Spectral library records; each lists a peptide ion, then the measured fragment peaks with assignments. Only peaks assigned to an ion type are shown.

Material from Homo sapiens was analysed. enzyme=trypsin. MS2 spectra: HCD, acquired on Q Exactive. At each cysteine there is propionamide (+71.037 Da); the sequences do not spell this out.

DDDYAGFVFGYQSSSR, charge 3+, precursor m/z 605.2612
136.0758 (100.0) immonium Y, 175.1192 (21.8) y1, 231.0615 (16.3) b2, 276.1341 (23.1) int AGF, 346.0883 (20.4) b3,
436.2154 (35.8) y4, 564.2733 (32.8) y5, 727.3354 (19.5) y6, 784.3638 (64.8) y7, 931.4249 (47.2) y8
How sure: 0.99

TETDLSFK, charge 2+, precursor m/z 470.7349
74.0609 (33.8) a1, 84.0453 (19.9) immonium E-H2O, 84.0816 (35.2) immonium K-NH3, 86.0972 (100.0) immonium L/I, 88.0402 (12.1) immonium D,
102.0556 (16.2) immonium E, 120.0812 (36.8) immonium F, 129.1028 (41.5) y1-H2O, 130.0869 (24.2) y1-NH3, 147.1132 (33.9) y1,
203.1031 (51.7) a2, 231.0978 (15.7) b2, 294.1819 (16.0) y2, 381.2158 (13.7) y3, 494.2972 (7.8) y4,
710.3747 (27.8) y6
How sure: 0.95
Could also be: TTEDLSFK, 0.05

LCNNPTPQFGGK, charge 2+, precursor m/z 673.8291
129.1022 (8.4) y1-H2O, 130.0862 (4.4) y1-NH3, 147.1127 (8.1) y1, 186.1239 (3.5) y2-H2O, 204.1345 (7.2) y2,
212.1029 (4.5) int NP, 226.1186 (10.9) int PQ, 229.0939 (6.2) int NN, 260.1425 (44.1) a2, 261.1559 (19.8) y3,
288.1376 (39.0) b2, 289.0963 (13.9) int CN, 373.1865 (9.3) int PQF, 402.1787 (6.2) b3, 403.1384 (10.3) int CNN,
408.2239 (29.8) y4, 424.2192 (4.2) int PTPQ, 488.2264 (3.5) a4, 499.1966 (5.2) b4-NH3, 516.2228 (6.6) b4,
519.2562 (3.5) y5-NH3, 571.2874 (3.7) int PTPQF, 633.3348 (100.0) y6, 734.3819 (12.2) y7, 813.4224 (8.4) y8-H2O,
831.4349 (68.1) y8, 945.4776 (14.8) y9, 1042.4945 (6.2) y10-NH3, 1059.5214 (19.5) y10
How sure: 0.99